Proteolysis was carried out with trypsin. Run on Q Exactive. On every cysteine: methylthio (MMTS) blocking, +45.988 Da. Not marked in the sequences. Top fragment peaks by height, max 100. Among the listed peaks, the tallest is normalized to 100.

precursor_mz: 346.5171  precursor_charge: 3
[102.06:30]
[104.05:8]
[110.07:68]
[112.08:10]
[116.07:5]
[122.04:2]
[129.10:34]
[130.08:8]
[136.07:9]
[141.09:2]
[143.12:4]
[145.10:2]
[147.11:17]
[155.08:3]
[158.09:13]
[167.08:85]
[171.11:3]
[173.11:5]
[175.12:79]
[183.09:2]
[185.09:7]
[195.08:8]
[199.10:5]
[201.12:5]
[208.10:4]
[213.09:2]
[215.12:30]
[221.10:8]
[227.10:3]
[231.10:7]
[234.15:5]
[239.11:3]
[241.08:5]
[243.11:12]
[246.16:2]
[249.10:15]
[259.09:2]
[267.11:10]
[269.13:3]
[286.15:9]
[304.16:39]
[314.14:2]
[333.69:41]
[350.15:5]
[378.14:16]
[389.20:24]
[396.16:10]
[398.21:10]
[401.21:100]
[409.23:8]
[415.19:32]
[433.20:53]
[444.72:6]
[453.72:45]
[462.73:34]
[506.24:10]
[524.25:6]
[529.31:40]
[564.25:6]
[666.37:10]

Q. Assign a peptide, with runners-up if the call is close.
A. LEEHKPER
How sure: near certain, 99%

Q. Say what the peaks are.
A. 102.06: imm E, 110.07: imm H, 158.09: y1-NH3, 175.12: y1, 227.10: PE internal, 239.11: EH-CO internal, 241.08: EE-H2O internal, 249.10: EH-H2O internal, 259.09: EE internal, 267.11: EH internal, 286.15: y2-H2O, 304.16: y2, 333.69: y5++, 389.20: y6-H2O++, 398.21: y6++, 401.21: y3, 453.72: y7-H2O++, 462.73: y7++, 524.25: EEHK internal, 529.31: y4, 666.37: y5

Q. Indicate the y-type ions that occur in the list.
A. y1, y2, y3, y4, y5, y6 and y7.